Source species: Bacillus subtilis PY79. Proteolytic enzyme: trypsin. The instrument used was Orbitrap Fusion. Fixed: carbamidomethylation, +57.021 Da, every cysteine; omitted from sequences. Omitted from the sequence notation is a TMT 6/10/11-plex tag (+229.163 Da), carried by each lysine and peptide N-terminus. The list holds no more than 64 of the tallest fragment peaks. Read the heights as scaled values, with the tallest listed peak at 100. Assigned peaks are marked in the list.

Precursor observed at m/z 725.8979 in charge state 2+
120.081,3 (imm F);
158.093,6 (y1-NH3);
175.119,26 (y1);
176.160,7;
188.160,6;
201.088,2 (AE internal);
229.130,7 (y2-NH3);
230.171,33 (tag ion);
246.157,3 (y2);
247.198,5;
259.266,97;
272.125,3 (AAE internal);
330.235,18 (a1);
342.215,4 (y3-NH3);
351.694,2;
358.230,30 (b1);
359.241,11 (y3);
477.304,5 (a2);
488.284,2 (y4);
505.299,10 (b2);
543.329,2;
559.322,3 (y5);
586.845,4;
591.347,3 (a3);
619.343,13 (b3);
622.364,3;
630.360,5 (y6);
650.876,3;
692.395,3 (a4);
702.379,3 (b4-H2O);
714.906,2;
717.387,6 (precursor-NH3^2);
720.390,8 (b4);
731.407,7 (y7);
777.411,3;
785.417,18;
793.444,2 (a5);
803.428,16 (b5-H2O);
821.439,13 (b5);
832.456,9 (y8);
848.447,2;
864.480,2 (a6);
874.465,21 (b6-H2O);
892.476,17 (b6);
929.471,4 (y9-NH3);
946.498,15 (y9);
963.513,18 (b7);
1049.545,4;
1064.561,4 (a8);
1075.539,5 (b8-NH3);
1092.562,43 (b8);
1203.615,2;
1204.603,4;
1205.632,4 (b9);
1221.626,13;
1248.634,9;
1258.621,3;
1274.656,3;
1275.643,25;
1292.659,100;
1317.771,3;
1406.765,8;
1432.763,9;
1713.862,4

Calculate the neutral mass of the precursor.
The m/z less the proton mass (1.00728), all multiplied by 2, is 1449.781 Da.

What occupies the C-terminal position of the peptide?
R (arginine).

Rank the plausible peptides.
QFNTTAAELAR
How sure: 99%

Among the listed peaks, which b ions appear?
b1, b2, b3, b4, b5, b6, b7, b8 and b9.

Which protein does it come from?
Cortical fragment-lytic enzyme (sleL, P37531), residues 67 to 77; the same sequence is also encoded elsewhere (other genes: 1).

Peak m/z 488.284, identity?
The peak at m/z 488.284 belongs to y4, i.e. the last 4 residues (ELAR), charge 1+.

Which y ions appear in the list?
y1, y2, y3, y4, y5, y6, y7, y8 and y9.